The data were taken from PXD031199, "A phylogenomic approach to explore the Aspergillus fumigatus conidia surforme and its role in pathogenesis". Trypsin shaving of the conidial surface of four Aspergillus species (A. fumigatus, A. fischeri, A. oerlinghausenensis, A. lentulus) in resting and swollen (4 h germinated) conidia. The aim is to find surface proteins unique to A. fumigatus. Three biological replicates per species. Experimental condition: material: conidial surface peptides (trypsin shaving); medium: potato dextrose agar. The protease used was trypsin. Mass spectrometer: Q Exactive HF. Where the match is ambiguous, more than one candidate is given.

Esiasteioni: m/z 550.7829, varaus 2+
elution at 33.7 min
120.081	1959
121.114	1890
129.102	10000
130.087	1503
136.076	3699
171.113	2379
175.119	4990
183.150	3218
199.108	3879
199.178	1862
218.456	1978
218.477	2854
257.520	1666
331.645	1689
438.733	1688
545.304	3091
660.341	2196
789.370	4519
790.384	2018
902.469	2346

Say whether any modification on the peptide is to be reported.
None.

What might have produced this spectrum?
TPIEDIQER [almost certain, 99%]

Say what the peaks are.
y1 175.119
y4 545.304
y5 660.341
y6 789.370
y7 902.469
b2 199.108
a2 171.113

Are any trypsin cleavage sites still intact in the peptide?
No, none.

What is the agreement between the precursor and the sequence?
theoretical_mz=550.7828; error=+0.3 ppm.

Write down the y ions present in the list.
y1, y4, y5, y6 and y7.

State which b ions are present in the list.
b2.